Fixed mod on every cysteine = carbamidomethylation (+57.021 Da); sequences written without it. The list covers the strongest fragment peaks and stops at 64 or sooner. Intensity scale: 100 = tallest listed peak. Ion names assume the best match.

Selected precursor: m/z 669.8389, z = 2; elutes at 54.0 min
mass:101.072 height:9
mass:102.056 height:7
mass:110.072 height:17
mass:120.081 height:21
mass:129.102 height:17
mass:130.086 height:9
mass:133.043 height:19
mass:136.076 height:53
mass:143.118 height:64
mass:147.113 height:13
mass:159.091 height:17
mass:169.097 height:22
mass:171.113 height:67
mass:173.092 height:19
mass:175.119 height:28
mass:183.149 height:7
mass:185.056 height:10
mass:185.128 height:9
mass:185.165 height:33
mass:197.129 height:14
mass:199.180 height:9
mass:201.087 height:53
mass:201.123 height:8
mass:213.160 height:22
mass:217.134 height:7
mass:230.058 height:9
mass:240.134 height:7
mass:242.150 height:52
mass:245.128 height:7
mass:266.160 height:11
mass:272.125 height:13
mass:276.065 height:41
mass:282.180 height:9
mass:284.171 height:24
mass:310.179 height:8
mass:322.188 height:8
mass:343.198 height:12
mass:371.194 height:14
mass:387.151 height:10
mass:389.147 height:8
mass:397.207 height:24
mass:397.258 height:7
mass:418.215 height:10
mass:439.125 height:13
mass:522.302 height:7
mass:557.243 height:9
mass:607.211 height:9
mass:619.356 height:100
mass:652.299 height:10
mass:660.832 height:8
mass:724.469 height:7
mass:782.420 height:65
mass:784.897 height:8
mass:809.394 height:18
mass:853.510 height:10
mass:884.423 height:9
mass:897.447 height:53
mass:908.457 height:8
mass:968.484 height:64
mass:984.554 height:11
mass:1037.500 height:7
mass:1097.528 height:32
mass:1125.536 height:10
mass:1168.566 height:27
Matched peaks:
175.119  y1
322.188  y2
522.302  y4
619.356  y5
782.420  y6
897.447  y7
968.484  y8
1097.528  y9
1168.566  y10
171.113  b2
242.150  b3
371.194  b4
143.118  a2
343.198  a4
660.832  prec-H2O 2+
173.092  int AE-CO
185.128  int LA
201.087  int AE
201.123  int SL
272.125  int AEA
387.151  int AEAD
102.056  Imm-E
120.081  Imm-F
136.076  Imm-Y
Top candidate: GLAEADYPSLFR
Confidence: near certain
Other contenders: n/a
Theoretical neutral mass: 1337.6616 Da
Mass error: +1.3 ppm
Intensity explained: 60%
Backbone bonds with an ion: 9 of 11
Protein's organism: Psylliodes chrysocephalus
Neutral mass: 1337.663 Da
Order not shown by the fragments: G1-L2, S9-L10

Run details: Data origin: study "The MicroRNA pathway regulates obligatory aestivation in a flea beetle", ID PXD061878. The sample comes from Psylliodes chrysocephalus. Experimental condition: material: whole body, adult females (pool of 4). Proteins were digested with trypsin. These are HCD spectra acquired on Q Exactive.